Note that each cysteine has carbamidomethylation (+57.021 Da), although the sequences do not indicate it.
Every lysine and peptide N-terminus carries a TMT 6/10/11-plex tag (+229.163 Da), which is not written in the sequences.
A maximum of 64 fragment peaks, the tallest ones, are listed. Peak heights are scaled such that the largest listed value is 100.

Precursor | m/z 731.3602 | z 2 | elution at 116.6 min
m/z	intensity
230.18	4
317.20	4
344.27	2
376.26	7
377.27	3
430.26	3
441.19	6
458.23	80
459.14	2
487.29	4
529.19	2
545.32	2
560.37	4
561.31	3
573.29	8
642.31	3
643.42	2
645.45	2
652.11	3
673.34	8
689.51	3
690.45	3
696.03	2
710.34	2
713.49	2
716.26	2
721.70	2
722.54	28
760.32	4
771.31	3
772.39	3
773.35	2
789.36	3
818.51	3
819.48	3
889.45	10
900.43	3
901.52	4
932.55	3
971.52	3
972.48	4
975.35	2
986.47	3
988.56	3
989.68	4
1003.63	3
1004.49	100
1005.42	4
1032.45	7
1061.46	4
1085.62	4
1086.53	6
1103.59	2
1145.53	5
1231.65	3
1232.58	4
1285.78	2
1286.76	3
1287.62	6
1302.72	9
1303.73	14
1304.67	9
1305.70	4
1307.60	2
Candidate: SLGWSEDGPER, very strong, 99%
Modifications: only the fixed ones; Precursor mass error: -2.7 ppm; Intensity explained: 66%; Protein: Peroxisomal acyl-coenzyme A oxidase 2 (Acox2, P97562); Protein positions: 93-103; Protein's organism: Rattus norvegicus; Neutral mass: 1460.706 Da; Termini: one end was not made by the enzyme; Order not shown by the fragments: P9-E10
Labelled peaks: 317.20: b1, 430.26: b2, 441.19: y4-NH3, 458.23: y4, 459.14: y4 M+1, 487.29: b3, 573.29: y5, 673.34: b4, 722.54: parent-H2O++, 760.32: b5, 771.31: y7-H2O, 772.39: y7-NH3, 773.35: y7-NH3 M+1, 789.36: y7, 889.45: b6, 986.47: b7-H2O, 1004.49: b7, 1005.42: b7 M+1, 1032.45: y9, 1061.46: b8, 1145.53: y10, 1287.62: b10

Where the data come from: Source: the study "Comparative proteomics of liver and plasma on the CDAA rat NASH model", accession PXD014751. Species of origin: Rattus norvegicus. Liver homogenised, or plasma depleted of six abundant proteins; SDS denaturation, TCEP/iodoacetamide, acetone precipitation, trypsin/LysC digest, TMT labelling, high-pH reversed-phase fractionation into 8 fractions; nanoLC C18 75 cm, Orbitrap Fusion Lumos SPS-MS3. Recorded for this sample: strain: Han Wistar (RjHan:WI); time: 12 weeks on diet; diet: CDAA and CSAA animals mixed in one TMT plex. The digesting enzyme was trypsin. Spectra were recorded on Orbitrap Fusion Lumos using CID fragmentation. Expect fragment mass errors of up to 0.5 m/z.